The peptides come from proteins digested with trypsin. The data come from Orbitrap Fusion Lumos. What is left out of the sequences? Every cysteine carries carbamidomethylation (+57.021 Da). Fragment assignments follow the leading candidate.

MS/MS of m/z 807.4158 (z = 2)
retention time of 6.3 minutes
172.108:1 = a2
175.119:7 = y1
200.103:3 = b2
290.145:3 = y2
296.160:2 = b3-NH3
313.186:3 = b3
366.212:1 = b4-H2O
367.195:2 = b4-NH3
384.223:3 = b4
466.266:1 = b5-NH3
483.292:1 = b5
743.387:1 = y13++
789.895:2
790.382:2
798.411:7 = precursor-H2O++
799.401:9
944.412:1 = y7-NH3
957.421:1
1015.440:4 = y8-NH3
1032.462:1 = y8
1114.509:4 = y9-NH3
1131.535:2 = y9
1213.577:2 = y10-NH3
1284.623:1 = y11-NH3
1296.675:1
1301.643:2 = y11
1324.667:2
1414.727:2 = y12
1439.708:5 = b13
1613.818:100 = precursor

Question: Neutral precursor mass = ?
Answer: The value is 1612.817 Da, the product of (m/z − 1.00728) and 2.

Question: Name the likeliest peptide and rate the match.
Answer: QALAVVAEQEREDR [confident, 99%]

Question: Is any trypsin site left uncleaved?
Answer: 1 skipped, after R11.

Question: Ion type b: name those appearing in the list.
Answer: b2, b3, b4, b5 and b13.

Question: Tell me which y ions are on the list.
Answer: y1, y2, y8, y9, y11, y12 and y13.